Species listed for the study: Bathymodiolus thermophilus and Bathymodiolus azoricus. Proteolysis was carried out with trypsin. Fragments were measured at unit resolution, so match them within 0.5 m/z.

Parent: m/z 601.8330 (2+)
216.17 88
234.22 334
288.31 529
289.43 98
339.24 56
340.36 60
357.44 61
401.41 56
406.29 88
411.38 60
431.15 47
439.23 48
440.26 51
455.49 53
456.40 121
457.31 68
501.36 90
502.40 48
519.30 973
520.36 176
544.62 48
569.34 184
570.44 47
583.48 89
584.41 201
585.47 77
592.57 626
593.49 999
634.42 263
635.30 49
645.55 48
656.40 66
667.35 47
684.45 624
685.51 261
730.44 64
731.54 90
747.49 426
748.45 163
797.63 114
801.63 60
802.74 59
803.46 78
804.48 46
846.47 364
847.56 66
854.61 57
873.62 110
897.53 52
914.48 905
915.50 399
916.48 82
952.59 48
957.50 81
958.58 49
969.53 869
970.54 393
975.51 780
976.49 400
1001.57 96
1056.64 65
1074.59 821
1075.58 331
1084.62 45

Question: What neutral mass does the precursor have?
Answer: Multiplying (m/z − 1.00728) by 2 gives a neutral mass of 1201.651 Da.

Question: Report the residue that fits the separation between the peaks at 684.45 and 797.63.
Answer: Gap 113.18: leucine or isoleucine (L/I), residue mass 113.08.

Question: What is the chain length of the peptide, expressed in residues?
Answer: Number of residues: 11.

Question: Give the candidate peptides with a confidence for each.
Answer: KVEVLDIGDSK
Certainty: 99%
Other candidates: none found

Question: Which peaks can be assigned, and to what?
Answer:
- y2-H2O, 216.17
- y2, 234.22
- b3-H2O, 339.24
- b3-NH3, 340.36
- y4, 406.29
- b4-NH3, 439.23
- b4, 456.40
- y5-H2O, 501.36
- y5, 519.30
- y5 isotope, 520.36
- b5, 569.34
- b5 isotope, 570.44
- precursor-H2O^2, 592.57
- y6, 634.42
- y6 isotope, 635.30
- a6, 656.40
- b6-NH3, 667.35
- b6, 684.45
- b6 isotope, 685.51
- y7-NH3, 730.44
- y7, 747.49
- y7 isotope, 748.45
- b7, 797.63
- y8, 846.47
- y8 isotope, 847.56
- b8, 854.61
- b9-NH3, 952.59
- y9-H2O, 957.50
- b9, 969.53
- b9 isotope, 970.54
- y9, 975.51
- y9 isotope, 976.49
- y10, 1074.59
- y10 isotope, 1075.58

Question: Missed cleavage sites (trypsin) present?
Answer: The sequence shows 1: after K1.

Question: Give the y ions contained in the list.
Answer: y2, y4, y5, y6, y7, y8, y9 and y10.